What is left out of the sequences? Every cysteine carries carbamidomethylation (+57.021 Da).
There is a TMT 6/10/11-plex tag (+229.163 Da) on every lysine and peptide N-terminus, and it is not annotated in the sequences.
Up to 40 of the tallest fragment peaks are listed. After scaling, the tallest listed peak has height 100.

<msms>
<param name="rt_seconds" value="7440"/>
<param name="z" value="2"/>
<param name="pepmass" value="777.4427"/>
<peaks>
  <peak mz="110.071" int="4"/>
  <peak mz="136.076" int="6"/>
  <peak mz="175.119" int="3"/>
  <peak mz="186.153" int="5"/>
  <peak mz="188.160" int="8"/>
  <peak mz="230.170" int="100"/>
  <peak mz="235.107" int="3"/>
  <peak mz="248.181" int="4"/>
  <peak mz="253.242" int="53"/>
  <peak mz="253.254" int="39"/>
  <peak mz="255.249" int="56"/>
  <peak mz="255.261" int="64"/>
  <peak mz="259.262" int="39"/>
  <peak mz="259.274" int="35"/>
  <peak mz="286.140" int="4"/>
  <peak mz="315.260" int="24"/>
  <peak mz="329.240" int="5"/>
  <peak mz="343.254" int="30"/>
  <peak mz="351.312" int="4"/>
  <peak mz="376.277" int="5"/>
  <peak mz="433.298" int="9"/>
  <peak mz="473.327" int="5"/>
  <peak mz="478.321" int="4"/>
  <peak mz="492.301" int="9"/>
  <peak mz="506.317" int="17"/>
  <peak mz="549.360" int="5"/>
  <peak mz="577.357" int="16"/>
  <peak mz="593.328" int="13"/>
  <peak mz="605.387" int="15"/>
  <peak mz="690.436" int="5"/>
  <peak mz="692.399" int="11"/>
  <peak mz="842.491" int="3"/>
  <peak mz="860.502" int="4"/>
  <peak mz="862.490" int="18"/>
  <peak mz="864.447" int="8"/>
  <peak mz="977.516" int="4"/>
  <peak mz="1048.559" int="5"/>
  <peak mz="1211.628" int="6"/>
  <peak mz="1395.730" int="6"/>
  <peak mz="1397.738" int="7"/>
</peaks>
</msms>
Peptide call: IYALGDVCGK
Posterior probability: 99%
Alternative assignments: none close
Elemental formula: C64[13C]8H118N14[15N]2O19S
Calculated mass: 1552.8689 Da
Intensity explained: 43%
Bonds covered: 8 of 9
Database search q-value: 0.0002
From protein: Glutathione reductase (MGAL_10B029158, A0A8B6DU33)
Organism: Mytilus galloprovincialis
Measured neutral mass: 1552.871 Da
Order taken from the database: G5-D6
Interpreted peaks: {"136.076": "imm. Y", "230.170": "whole tag", "286.140": "internal-LGD", "315.260": "a1", "343.254": "b1", "376.277": "y1", "433.298": "y2", "478.321": "a2", "506.317": "b2", "549.360": "a3", "577.357": "b3", "593.328": "y3", "690.436": "b4", "692.399": "y4", "862.490": "b6", "864.447": "y6", "1048.559": "y8", "1211.628": "y9"}

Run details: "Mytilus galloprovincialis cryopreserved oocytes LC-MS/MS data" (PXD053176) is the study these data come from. The sample material stems from Mytilus galloprovincialis. Experimental condition: material: oocytes; multiplexed conditions: seawater control, DMSO 1.5 M, ethylene glycol 1.5 M, each cryoprotectant with flash freezing or monitored slow freezing; fraction: 6. The digest was prepared with trypsin. Analysis was carried out on LTQ Orbitrap Elite.